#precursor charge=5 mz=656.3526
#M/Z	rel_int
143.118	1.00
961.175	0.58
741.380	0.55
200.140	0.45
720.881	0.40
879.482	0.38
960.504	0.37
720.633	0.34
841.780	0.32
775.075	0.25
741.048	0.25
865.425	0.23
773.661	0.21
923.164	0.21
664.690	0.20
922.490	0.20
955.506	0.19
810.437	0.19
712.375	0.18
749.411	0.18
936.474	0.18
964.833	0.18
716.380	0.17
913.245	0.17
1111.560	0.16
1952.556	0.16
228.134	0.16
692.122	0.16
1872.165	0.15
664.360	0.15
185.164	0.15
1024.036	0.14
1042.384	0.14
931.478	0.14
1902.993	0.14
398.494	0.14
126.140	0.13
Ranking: unknown

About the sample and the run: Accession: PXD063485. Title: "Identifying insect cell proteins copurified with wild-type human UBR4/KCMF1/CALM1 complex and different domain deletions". The specimen is from Trichoplusia ni. Sample conditions: strain: High Five cells; material: purified recombinant human UBR4/KCMF1/CALM1 complex with copurified insect proteins; extract: HisTrap affinity and size-exclusion purification. Peptides were generated by digestion with trypsin. Instrument: Orbitrap Exploris 480, HCD.